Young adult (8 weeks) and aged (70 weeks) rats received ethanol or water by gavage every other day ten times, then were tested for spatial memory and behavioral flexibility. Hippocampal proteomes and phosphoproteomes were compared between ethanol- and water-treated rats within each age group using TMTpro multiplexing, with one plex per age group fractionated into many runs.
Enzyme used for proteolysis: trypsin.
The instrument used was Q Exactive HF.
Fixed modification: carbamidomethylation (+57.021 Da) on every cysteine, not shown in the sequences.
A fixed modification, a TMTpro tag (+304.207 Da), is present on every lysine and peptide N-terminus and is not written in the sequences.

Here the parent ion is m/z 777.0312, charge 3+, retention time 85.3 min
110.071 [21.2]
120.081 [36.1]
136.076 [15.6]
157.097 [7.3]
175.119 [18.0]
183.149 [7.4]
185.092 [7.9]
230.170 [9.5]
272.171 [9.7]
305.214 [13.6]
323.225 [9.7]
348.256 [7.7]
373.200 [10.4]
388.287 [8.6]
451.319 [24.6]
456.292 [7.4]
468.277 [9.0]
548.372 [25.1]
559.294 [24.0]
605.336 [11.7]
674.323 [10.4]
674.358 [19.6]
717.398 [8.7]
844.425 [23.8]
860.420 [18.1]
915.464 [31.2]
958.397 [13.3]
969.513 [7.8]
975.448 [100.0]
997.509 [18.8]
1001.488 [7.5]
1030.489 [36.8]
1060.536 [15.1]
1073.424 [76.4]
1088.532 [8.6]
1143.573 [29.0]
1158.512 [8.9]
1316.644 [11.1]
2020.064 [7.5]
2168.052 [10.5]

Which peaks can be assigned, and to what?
[(110.071, "imm H"), (136.076, "imm Y"), (175.119, "y_1"), (305.214, "cleaved tag"), (373.200, "b_4-H3PO4²⁺"), (468.277, "b_1"), (559.294, "y_4"), (605.336, "b_2"), (674.323, "y_5"), (674.358, "b_3-H3PO4"), (844.425, "y_7"), (860.420, "b_5-H3PO4"), (915.464, "y_8"), (958.397, "b_5"), (975.448, "b_6-H3PO4"), (1030.489, "y_9"), (1073.424, "b_6"), (1088.532, "b_7-H3PO4"), (1143.573, "y_10"), (1316.644, "b_9-H3PO4")]

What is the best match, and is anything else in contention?
* YHS[Phospho]ADDILDAGLDQQQR [0.99]